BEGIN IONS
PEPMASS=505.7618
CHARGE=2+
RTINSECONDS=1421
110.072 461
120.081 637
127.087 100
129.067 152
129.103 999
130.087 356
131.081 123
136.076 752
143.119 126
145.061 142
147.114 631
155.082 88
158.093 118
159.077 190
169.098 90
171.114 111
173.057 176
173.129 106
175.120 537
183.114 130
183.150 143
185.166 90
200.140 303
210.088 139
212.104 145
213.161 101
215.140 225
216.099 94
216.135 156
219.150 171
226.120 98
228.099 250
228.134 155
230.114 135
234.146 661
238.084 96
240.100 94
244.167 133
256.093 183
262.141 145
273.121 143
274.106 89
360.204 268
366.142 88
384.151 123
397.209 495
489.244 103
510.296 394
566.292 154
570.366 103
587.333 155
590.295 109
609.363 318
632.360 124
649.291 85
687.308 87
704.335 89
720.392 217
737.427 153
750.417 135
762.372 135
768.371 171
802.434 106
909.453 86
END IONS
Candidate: N(deam)GTQVLYSK
Confidence: secure
Not ruled out: nothing close
Elemental formula: C44H71N11O16 | Monoisotopic mass: 1009.5080 Da | Bonds covered: 7 of 8
Peak labels: 129.103 y1-H2O | 130.087 y1-NH3 | 136.076 Imm-Y | 145.061 a2 | 147.114 y1 | 173.057 b2 | 216.135 y2-H2O | 234.146 y2 | 256.093 b3-H2O | 274.106 b3 | 384.151 b4-H2O | 397.209 y3 | 510.296 y4 | 609.363 y5 | 720.392 y6-NH3 | 737.427 y6

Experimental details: Proteins were digested with trypsin. The spectra were recorded with HCD fragmentation.